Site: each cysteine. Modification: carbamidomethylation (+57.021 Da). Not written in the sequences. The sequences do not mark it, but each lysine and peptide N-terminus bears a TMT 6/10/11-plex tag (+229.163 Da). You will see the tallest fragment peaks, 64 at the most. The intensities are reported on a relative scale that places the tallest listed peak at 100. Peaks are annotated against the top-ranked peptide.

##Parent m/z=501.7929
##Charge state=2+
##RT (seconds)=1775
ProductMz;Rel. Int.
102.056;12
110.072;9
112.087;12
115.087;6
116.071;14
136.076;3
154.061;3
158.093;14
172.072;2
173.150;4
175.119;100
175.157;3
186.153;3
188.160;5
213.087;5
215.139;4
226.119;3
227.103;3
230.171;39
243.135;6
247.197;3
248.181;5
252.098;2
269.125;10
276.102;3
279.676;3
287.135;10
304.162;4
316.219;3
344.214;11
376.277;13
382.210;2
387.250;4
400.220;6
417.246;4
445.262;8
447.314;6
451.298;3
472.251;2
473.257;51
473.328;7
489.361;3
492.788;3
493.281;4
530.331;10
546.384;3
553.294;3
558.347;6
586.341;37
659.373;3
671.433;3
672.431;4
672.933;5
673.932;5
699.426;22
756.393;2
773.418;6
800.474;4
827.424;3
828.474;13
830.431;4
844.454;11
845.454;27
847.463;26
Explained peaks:
- 175.119: y1+
- 304.162: y2+
- 417.246: y3+
- 530.331: y4+
- 659.373: y5+
- 344.214: b2+
- 473.257: b3+
- 586.341: b4+
- 699.426: b5+
- 828.474: b6+
- 158.093: y1-NH3+
- 287.135: y2-NH3+
- 400.220: y3-NH3+
- 316.219: a2+
- 445.262: a3+
- 558.347: a4+
- 671.433: a5+
- 800.474: a6+
- 492.788: precursor-H2O++
- 493.281: precursor-NH3++
- 215.139: int EL-CO
- 243.135: int EL
- 102.056: immonium E
- 112.087: immonium R-NH3
- 230.171: tag ion
Best hit: GGELLER
Certainty: strong, 95%
Other candidates: none in contention
Modified residues: only the fixed ones; Theoretical neutral mass: 1001.5708 Da; Explained intensity: 63%; Backbone bonds with an ion: 5 of 6; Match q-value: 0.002; Measured neutral mass: 1001.571 Da

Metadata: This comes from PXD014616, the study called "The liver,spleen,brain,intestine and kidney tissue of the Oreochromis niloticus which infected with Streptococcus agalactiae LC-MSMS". Sample: Oreochromis niloticus niloticus. Sample conditions: fraction: 5. The protease here was trypsin. Measured on Q Exactive (HCD).